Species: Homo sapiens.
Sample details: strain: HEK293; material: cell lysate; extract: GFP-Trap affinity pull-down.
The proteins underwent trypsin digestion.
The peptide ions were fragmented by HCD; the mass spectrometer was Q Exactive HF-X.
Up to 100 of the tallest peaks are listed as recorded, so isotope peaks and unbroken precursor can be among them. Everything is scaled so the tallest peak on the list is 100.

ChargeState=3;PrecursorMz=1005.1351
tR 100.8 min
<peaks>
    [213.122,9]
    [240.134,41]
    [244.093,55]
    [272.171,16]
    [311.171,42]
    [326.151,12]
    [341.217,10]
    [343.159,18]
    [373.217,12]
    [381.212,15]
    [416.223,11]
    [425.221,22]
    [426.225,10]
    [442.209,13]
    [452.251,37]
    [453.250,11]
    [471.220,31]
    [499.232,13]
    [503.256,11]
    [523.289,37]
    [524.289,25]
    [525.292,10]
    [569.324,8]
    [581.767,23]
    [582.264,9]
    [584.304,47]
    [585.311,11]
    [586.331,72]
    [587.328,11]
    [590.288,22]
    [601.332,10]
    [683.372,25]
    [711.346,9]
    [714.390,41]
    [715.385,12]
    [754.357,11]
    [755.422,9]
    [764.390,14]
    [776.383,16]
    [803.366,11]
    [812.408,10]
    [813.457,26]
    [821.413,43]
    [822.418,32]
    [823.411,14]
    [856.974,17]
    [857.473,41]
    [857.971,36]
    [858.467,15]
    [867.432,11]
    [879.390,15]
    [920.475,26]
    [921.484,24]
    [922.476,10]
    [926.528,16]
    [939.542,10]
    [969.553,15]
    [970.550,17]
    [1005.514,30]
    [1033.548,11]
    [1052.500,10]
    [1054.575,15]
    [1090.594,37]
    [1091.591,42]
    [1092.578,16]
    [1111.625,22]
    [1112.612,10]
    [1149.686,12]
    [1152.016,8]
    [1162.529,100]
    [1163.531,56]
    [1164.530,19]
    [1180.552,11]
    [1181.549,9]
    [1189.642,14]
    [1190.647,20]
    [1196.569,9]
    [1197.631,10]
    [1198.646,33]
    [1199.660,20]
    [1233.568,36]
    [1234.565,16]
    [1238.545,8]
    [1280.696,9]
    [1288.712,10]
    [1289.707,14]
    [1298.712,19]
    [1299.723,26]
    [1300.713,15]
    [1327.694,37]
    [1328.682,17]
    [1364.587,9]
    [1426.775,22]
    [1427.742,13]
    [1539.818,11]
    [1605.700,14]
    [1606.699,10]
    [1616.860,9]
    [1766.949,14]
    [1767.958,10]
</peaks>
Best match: [Acetyl]-AVPAAAMGPSALGQSGPGSMAPWCSVSSGPSR
Reliability: firm, 98%
Molecular formula: C127H201N37O42S3 | Intensity explained: 32% | Bond coverage: 15 of 31 | From protein: THO complex subunit 3 (THOC3, Q96J01) | Organism: Homo sapiens
Ions assigned: y11 (1162.529), y11 iso1 (1163.531), internal PAAA (311.171), internal PAA (240.134), b6 (523.289), b5 (452.251), y12 (1233.568), b6 iso1 (524.289), y11^2 (581.767), y6 (590.288), y11 iso2 (1164.530), y12 iso1 (1234.565), y8 (776.383), b4 (381.212), y9 (879.390), y16 (1605.700), internal PAAAMG (499.232), internal PAAAM (442.209), y4 (416.223), y5 (503.256), y16^2 (803.366), y25^2 (1180.552), y16 iso1 (1606.699), b6 iso2 (525.292), y13 (1364.587), y11^2 iso1 (582.264), b8 (711.346), b2 (213.122), y24^2 (1152.016)
Further peaks fit a co-eluting peptide: KEVVEAVTIVETPPMVVVGIVGYVETPR, 3+, precursor 1004.22. Ions: y2 (272.171), y3 (373.217), y5 (601.332), y6 (764.390), y7 (821.413), y8 (920.475), b9 (969.553), b12 (1298.712)